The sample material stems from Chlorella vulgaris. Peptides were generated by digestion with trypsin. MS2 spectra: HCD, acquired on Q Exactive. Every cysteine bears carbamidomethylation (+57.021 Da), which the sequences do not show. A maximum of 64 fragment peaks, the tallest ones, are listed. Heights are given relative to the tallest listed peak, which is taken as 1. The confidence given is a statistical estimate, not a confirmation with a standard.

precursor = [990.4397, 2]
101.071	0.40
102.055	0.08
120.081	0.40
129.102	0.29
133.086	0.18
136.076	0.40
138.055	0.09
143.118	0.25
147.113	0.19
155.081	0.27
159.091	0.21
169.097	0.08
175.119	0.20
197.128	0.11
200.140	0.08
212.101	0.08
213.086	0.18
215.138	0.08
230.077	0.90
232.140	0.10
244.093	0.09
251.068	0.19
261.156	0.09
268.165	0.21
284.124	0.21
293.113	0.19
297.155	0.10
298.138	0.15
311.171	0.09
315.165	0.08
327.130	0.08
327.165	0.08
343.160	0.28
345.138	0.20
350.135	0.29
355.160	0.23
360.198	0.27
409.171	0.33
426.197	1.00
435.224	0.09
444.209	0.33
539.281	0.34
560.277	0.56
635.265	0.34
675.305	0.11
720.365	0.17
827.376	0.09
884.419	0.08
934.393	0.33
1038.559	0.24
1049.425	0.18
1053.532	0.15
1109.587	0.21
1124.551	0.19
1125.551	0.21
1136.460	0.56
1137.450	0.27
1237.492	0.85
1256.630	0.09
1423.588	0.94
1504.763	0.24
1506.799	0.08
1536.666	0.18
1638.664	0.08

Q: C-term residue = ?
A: Residue: arginine (R).

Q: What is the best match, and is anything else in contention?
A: DNLTLWTSDMQDAEQGR
Conf.: 99%
Next best: n/a

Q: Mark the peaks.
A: 101.071 imm(Q) | 102.055 imm(E) | 159.091 imm(W) | 175.119 y1 | 197.128 LT-H2O internal | 215.138 LT internal | 230.077 b2 | 232.140 y2 | 244.093 QD internal | 315.165 a3 | 343.160 b3 | 360.198 y3 | 426.197 b4-H2O | 444.209 b4 | 539.281 b5-H2O | 560.277 y5 | 675.305 y6 | 934.393 y8 | 1049.425 y9 | 1136.460 y10 | 1423.588 y12 | 1536.666 y13

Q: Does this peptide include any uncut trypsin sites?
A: None.

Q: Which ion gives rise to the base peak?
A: m/z 426.197 is b4-H2O: the first 4 residues (DNLT), charge 1+ after loss of water.

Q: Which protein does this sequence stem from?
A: 14-3-3 domain-containing protein (D9Q98_001831, A0A9D4TVA7), residues 230 to 246.